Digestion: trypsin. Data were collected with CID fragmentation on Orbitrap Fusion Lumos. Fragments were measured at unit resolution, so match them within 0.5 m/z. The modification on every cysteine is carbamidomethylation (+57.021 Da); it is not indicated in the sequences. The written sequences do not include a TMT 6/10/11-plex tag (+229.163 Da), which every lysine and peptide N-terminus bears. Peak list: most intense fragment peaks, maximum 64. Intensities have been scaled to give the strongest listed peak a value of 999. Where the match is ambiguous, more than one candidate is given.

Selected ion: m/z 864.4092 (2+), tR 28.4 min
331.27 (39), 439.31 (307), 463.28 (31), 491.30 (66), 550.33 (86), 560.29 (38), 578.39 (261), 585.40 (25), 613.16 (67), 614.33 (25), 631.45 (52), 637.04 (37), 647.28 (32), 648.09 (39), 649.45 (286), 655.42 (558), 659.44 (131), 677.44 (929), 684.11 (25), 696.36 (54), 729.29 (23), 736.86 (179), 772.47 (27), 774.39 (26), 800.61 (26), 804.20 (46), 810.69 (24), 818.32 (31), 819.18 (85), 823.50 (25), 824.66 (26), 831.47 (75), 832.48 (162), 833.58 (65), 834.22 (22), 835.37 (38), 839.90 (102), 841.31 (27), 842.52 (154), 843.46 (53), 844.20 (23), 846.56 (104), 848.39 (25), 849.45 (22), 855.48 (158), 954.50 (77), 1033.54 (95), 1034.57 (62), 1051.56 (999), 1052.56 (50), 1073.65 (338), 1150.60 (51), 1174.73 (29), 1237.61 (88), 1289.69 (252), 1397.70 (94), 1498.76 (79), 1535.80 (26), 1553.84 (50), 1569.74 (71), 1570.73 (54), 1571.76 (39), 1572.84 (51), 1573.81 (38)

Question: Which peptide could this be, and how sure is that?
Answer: TCSVPPSDTDTYR (high)

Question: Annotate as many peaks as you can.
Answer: y3 +TYR 439.31; y5 +TD 655.42; y8 +PSD 954.50; y9 +P 1051.56; y10 +V 1150.60; y11 +S 1237.61; y12 +C 1397.70; b1 +T 331.27; b2 +C 491.30; b3 +S 578.39; b4 +V 677.44; b5 +P 774.39; b8 +PSD 1073.65; b9 +T 1174.73; b10 +D 1289.69; b12 +TY 1553.84; y9-H2O 1033.54; b3-H2O 560.29; b4-H2O 659.44; b12-H2O 1535.80; a2 463.28; a3 550.33; a4 649.45; p-H2O++ 855.48; y9 iso1 1052.56